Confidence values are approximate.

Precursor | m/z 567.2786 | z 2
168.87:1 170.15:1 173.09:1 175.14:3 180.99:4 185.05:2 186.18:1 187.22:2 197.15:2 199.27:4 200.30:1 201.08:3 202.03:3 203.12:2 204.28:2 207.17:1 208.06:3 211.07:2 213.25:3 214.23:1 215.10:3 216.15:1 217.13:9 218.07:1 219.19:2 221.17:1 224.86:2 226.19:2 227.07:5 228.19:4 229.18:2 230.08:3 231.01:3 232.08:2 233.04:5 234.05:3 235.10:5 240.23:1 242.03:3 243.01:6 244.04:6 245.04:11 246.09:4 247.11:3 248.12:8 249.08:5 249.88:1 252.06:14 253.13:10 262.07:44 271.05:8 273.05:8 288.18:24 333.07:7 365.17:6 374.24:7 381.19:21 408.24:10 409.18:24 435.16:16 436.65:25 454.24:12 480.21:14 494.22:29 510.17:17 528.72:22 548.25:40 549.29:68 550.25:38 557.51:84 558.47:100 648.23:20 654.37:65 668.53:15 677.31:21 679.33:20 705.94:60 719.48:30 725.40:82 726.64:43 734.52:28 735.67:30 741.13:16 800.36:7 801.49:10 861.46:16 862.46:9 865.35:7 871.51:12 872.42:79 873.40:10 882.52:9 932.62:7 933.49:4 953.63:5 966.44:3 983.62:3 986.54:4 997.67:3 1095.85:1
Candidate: FNFAC[Carbamidomethyl]LEAR[Label:13C(6)] (confident)
PTMs: carbamidomethylation on C5 and a heavy SILAC label on R9
Formula: C44[13C]6H74N14O14S
Theoretical neutral mass: 1132.5431 Da
Mass error: -0.4 ppm
Share of listed intensity explained: 39%
Backbone bonds with an ion: 7 of 8
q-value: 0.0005
Order taken from the database: L6-E7
Peak annotations: 180.99 is y1, 252.06 is y2, 494.22 is y4, 248.12 is y4^2, 654.37 is y5, 725.40 is y6, 872.42 is y7, 436.65 is y7^2, 986.54 is y8, 262.07 is b2, 409.18 is b3, 480.21 is b4, 235.10 is y2-NH3, 244.04 is b2-H2O, 245.04 is b2-NH3, 865.35 is b7-NH3, 381.19 is y3 or a3, 558.47 is prec-H2O^2, 873.40 is y7 isotope

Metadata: Taxon: Homo sapiens. The sample: strain: Flp-In T-REx 293; material: cells; time: 3 h induction. Cleaved with trypsin. The instrument in this experiment was LTQ Orbitrap Elite. Expect fragment mass errors of up to 0.5 m/z.